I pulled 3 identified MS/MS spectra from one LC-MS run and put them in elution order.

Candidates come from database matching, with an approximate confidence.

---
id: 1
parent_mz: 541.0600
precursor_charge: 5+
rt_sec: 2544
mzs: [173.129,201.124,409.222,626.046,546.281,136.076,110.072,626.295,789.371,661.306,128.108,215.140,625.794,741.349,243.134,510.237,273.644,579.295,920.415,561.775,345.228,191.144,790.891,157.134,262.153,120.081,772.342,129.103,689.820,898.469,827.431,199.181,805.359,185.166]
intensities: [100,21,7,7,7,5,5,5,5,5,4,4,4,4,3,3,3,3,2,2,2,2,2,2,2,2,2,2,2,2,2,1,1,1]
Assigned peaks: 110.072 -> immonium H, 120.081 -> immonium F, 173.129 -> a2, 201.124 -> b2, 215.140 -> int. LE-CO, 243.134 -> int. LE, 262.153 -> y2, 273.644 -> y4++, 409.222 -> y3, 510.237 -> y8++, 546.281 -> y4, 661.306 -> y5, 689.820 -> y11++, 772.342 -> y6-NH3, 789.371 -> y6, 920.415 -> y7
Suggested sequence: SLLENDRQQTHMLDVMQDHFSR selected as M+1
Confidence in the match: 0.90
Calculated mass: 2699.2544 Da | Species: Homo sapiens | Order taken from the database: S1-L2, L3-H11, M12-D14, S21-R22

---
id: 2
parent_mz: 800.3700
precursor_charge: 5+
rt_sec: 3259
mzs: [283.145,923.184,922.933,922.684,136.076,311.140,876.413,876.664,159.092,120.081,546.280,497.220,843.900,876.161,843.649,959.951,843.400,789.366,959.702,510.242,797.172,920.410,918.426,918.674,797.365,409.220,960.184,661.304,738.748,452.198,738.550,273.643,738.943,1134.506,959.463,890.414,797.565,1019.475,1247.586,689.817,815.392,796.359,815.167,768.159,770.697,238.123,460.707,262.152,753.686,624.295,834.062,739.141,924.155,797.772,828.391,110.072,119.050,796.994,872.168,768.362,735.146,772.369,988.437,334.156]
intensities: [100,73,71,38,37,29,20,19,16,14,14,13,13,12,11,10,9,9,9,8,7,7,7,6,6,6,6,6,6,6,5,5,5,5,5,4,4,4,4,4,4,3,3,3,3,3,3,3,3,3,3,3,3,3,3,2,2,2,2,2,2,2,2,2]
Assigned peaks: 110.072 -> immonium H, 120.081 -> immonium F, 136.076 -> immonium Y, 159.092 -> immonium W, 262.152 -> y2, 273.643 -> y4++, 283.145 -> a2, 311.140 -> b2, 334.156 -> int. FW, 409.220 -> y3, 452.198 -> y7-NH3++, 460.707 -> y7++, 497.220 -> b3, 510.242 -> y8++, 546.280 -> y4, 624.295 -> y10++, 661.304 -> y5, 689.817 -> y11++, 789.366 -> y6, 796.359 -> y19+++, 828.391 -> b20+++, 834.062 -> y20+++, 920.410 -> y7, 1019.475 -> y8, 1134.506 -> y9, 1247.586 -> y10
Suggested sequence: YFWMNGDRIDSLLENDRQQTHMLDVMQDHFSR
Confidence in the match: 0.90
Calculated mass: 3996.8094 Da | Error: +1.1 ppm | Species: Homo sapiens | Order taken from the database: Y1-F2, M4-L12, E14-T20, S31-R32

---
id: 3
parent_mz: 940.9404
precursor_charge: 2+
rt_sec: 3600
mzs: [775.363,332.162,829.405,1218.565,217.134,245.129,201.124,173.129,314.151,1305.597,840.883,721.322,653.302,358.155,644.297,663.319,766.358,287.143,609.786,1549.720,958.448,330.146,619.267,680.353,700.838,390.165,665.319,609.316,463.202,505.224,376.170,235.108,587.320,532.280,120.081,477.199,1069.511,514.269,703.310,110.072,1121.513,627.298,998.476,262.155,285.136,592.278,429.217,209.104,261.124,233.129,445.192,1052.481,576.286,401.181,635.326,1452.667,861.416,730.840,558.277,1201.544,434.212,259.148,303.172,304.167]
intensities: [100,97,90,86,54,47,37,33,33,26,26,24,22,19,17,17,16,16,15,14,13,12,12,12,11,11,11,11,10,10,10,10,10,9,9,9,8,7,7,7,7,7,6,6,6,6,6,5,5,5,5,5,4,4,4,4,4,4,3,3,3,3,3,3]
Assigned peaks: 110.072 -> immonium H, 120.081 -> immonium F, 173.129 -> a2, 201.124 -> b2, 209.104 -> int. HA, 217.134 -> int. PF-CO, 233.129 -> int. PY-CO, 235.108 -> int. FS, 245.129 -> int. PF, 261.124 -> int. PY, 285.136 -> int. FH, 304.167 -> a3, 314.151 -> b3-H2O, 332.162 -> b3, 358.155 -> y3, 376.170 -> int. MPF, 390.165 -> int. PYE, 429.217 -> b4, 463.202 -> int. MPFS, 477.199 -> int. SPYE, 505.224 -> y4, 558.277 -> b5-H2O, 576.286 -> b5, 592.278 -> int. PFSPY, 609.316 -> int. PLNFH, 609.786 -> y10++, 619.267 -> y5, 635.326 -> a6, 644.297 -> y11-H2O++, 653.302 -> y11++, 663.319 -> b6, 680.353 -> int. PLNFHA, 721.322 -> int. PFSPYE, 766.358 -> y13-H2O++, 775.363 -> y13++, 829.405 -> y7, 840.883 -> y14++, 958.448 -> y8, 1052.481 -> b9, 1121.513 -> y9, 1201.544 -> y10-NH3, 1218.565 -> y10, 1305.597 -> y11, 1452.667 -> y12, 1549.720 -> y13
Suggested sequence: SLMPFSPYEPLNFHAM
Confidence in the match: 0.99
Calculated mass: 1879.8637 Da | Error: +1.3 ppm | Species: Homo sapiens | Order taken from the database: S1-L2, P10-L11, H14-M16

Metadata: The sample is from Homo sapiens. MS2 fragmentation method: HCD.